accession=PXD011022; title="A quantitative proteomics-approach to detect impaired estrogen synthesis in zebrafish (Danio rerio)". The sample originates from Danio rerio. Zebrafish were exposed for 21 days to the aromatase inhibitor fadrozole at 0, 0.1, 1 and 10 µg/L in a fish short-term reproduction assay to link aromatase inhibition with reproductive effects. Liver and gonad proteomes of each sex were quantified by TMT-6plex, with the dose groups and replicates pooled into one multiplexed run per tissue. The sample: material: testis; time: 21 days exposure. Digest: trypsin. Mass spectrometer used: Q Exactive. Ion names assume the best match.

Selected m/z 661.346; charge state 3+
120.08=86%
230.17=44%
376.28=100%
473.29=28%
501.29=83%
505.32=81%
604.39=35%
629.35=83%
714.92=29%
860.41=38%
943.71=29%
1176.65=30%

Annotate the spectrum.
{"120.08": "immonium F", "230.17": "intact tag", "376.28": "y1", "473.29": "a3", "501.29": "b3", "505.32": "y2", "604.39": "y3", "629.35": "b4", "860.41": "b6"}

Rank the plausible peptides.
[+229.1629]-DGVQC[+57.0215]AFEELVEK[+229.1629]
Estimated probability: 99%

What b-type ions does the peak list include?
b3, b4 and b6.

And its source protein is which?
Ras-related protein Rab-18-B (rab18b, Q6DHC1), residues 156 to 168 (other genes whose proteins hold it: 1).

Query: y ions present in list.
y1, y2 and y3.